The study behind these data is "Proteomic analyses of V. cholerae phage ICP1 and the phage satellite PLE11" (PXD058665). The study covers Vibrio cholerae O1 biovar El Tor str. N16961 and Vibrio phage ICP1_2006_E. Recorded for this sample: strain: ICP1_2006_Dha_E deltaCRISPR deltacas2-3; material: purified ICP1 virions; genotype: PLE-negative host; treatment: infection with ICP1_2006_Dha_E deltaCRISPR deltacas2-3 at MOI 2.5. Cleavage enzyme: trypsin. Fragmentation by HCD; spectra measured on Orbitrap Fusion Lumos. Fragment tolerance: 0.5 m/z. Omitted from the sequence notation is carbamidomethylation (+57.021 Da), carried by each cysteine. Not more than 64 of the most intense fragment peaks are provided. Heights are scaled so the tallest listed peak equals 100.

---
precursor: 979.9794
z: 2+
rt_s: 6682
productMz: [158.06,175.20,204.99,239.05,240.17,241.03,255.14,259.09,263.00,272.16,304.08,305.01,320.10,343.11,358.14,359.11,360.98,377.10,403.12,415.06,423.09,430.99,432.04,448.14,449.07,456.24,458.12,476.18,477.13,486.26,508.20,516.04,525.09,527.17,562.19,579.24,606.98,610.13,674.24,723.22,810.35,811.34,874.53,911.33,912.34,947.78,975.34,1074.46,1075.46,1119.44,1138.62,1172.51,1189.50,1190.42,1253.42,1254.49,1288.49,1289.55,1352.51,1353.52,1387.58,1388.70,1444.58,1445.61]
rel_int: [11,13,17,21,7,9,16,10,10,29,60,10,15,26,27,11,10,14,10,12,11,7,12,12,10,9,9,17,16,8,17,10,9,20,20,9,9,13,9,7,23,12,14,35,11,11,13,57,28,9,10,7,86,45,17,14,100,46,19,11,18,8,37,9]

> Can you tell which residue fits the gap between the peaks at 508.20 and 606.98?
They sit 98.78 apart, and that matches valine (V) (residue mass 99.07).

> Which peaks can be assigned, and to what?
175.20 = y1 +R | 272.16 = y2 +P | 343.11 = y3 +A | 456.24 = y4 +L | 527.17 = y5 +A | 674.24 = y6 +M[+15.9949] | 874.53 = y8 +SL | 975.34 = y9 +T | 1138.62 = y10 +Y | 1253.42 = y11 +D | 1352.51 = y12 +V | 304.08 = b3 +MGD | 508.20 = b5 +FG | 606.98 = b6 +V | 1172.51 = b11 | 158.06 = y1-NH3 | 423.09 = a4 | 579.24 = a6 | 1254.49 = y11 13C | 1353.52 = y12 13C

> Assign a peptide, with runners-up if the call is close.
MGDFGVVDYTSLM[+15.9949]ALAPR [secure, 99%]

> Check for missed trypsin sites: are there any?
It has none.

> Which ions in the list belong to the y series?
y1, y2, y3, y4, y5, y6, y8, y9, y10, y11 and y12.

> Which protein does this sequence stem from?
Putative major head protein (ORF122, F1D1E5, Vibrio phage), residues 4 to 21.